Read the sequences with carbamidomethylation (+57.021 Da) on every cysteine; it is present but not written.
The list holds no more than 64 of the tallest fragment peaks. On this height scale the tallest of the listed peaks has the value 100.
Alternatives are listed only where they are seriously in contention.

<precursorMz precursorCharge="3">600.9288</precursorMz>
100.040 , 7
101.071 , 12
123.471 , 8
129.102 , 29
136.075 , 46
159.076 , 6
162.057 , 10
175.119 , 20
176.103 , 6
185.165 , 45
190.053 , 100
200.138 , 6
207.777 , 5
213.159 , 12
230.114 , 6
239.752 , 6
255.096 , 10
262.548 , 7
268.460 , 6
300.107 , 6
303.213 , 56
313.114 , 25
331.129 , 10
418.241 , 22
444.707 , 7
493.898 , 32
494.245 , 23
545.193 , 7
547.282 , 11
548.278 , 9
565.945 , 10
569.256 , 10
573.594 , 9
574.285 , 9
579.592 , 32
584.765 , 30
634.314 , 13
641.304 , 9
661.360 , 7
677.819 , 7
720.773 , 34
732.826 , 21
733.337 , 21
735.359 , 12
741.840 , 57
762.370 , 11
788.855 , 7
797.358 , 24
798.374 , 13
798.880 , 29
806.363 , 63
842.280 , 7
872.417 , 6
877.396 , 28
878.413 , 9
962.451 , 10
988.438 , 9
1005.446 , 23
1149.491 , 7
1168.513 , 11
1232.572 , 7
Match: [Acetyl]-M[Oxidation]ESNLYQDQSEDKR (almost certain, 99%)
Mods: acetylation on the N-terminus and oxidation on M1; Chemical formula: C72H113N21O31S; Calculated monoisotopic mass: 1799.7632 Da; Precursor error: +0.8 ppm; Matched intensity: 57%; Cleavages seen: 12 of 13; Protein: Small integral membrane protein 24 (SMIM24, O75264); Residues: 71-84; Taxon: Homo sapiens; Neutral mass: 1799.765 Da; Residues whose order the peaks leave open: S3-N4
Assignments:
  101.071 immonium Q
  136.075 immonium Y
  162.057 a1
  175.119 y1
  190.053 b1
  255.096 b2-CH4SO
  303.213 y2
  418.241 y3
  547.282 y4
  569.256 b5-CH4SO
  579.592 precursor-CH4SO+++
  584.765 y9++
  634.314 y5
  641.304 y10++
  733.337 y12-NH3++
  741.840 y12++
  762.370 y6
  797.358 y13-H2O++
  806.363 y13++
  877.396 y7
  988.438 y8-NH3
  1005.446 y8
  1168.513 y9

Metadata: Origin (species): Homo sapiens. Conditions of this sample: clinical group: acute myeloid leukemia; method: Q Exactive LC-MS/MS. Proteins were digested with trypsin. The experiment used HCD for fragmentation.